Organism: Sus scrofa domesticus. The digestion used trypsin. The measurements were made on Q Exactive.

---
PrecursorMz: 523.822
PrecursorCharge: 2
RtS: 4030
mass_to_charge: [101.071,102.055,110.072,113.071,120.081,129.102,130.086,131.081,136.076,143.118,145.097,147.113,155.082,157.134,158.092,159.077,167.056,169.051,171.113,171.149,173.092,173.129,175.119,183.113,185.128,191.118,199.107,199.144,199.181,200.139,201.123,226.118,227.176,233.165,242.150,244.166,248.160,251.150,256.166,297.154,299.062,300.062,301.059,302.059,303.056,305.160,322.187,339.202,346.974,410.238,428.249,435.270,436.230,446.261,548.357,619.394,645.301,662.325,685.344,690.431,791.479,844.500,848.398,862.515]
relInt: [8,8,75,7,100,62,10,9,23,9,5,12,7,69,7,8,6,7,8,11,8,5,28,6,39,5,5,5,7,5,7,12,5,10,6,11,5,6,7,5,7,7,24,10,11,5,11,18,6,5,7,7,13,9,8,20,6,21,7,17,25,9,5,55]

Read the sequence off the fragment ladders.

Precursor at m/z 523.822 and 2+, hence neutral mass 1045.629 Da.

y ladder, starting at 19.018 for water plus a proton, read from the C-terminus:
y1 175.119: +156.101 = R
y2 322.187: +147.068 = F
y3 435.270: +113.083 = L/I
y4 548.357: +113.087 = L/I
y5 619.394: +71.037 = A
y6 690.431: +71.037 = A
y7 791.479: +101.048 = T
y8 862.515: +71.036 = A
Delta mass, final y ion to intact peptide (MH+): 184.12 = a gap (could be A + L/I, in either order)

The b series is read from the N-terminus and starts from a proton (1.007):
b2 185.128: +184.121 = a gap (could be A + L/I, in either order)
b3 256.166: +71.038 = A
b5 428.249: +172.083 = a gap (could be A + T, in either order)

That gives [184.121 Da]ATAALLFR; these steps do not settle the rest. Any L could be I.

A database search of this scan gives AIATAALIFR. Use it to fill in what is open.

184.121: AI, 184.121 by calculation
The peptide's calculated mass is 1045.628 Da.

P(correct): 99%
Peak identities:
imm F 120.081
a2+ 157.134
y8+ 862.515
b2+ 185.128
y1+ 175.119
y7+ 791.479
y5+ 619.394
b4-H2O+ 339.202
y6+ 690.431
y2+ 322.187
y8-H2O+ 844.500
y4+ 548.357
internal AT 173.092
y1-NH3+ 158.092
b5+ 428.249
y3+ 435.270
internal AT-H2O 155.082
b3+ 256.166
internal LI-CO 199.181
internal AT-CO 145.097
y2-NH3+ 305.160
internal LI 227.176
b5-H2O+ 410.238